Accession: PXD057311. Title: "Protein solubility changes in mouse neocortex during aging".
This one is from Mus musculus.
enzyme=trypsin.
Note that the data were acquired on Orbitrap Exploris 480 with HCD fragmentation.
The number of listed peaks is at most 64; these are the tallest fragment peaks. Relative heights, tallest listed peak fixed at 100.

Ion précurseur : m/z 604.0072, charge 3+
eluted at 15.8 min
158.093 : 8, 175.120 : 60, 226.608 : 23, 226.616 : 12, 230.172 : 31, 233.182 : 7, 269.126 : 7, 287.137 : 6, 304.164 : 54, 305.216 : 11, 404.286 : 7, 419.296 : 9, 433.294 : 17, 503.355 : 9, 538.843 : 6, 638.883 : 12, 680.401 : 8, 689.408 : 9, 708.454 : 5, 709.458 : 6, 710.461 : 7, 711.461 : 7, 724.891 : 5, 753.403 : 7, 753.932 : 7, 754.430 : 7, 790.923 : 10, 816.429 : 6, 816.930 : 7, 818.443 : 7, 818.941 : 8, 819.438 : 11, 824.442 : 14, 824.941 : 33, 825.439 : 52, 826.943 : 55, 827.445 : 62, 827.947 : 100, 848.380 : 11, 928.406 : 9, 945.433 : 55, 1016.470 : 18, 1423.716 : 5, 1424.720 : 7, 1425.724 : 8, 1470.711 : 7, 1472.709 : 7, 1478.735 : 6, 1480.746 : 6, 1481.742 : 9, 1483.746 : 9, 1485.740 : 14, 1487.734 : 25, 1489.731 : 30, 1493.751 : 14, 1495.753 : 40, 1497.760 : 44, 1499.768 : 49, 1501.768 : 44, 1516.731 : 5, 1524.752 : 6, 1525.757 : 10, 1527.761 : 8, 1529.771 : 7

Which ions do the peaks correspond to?
175.120: y1
304.164: y2
848.380: y8
945.433: y9
1016.470: y10
724.891: y11^2
433.294: b3^2
538.843: b6^2
638.883: b8^2
689.408: b9^2
753.932: b10^2
818.443: b11^2
158.093: y1-NH3
287.137: y2-NH3
928.406: y9-NH3
680.401: b9-H2O^2
305.216: whole tag
754.430: b10^2 iso1
818.941: b11^2 iso1
819.438: b11^2 iso2

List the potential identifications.
1. [+304.2071]-GK[+304.2071]APGGEATEER - almost certain, 99%

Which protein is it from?
MKIAA0450 protein (mKIAA0450, Q6ZQB0), residues 101 to 112; number of other genes with the same peptide: 1.

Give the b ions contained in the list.
b3, b6, b8, b9, b10 and b11.

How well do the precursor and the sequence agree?
Error in ppm: +6.6 (calculated m/z 604.0032).